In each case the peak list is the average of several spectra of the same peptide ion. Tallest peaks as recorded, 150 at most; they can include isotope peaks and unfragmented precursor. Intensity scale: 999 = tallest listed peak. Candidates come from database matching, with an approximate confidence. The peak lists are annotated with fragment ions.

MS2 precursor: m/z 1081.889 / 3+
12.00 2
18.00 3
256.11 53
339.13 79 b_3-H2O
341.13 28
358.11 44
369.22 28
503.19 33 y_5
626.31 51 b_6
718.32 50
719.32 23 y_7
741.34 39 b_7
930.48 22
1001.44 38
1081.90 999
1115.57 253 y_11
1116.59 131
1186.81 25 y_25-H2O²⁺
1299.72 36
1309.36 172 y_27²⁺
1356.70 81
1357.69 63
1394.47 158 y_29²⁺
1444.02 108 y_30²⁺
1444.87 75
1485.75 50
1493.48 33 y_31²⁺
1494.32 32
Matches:
1. EKVVGIDLGTTNSAVAAMEGGKPTVVTN(+0.98)AEGAR 75%
2. EKVVGIDLGTTN(+0.98)SAVAAMEGGKPTVVTNAEGAR 10%
Localization is not certain.

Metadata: Sample from Zea mays. MS2 fragmentation method: HCD. Fragment masses are of low resolution, good to about 0.5 m/z.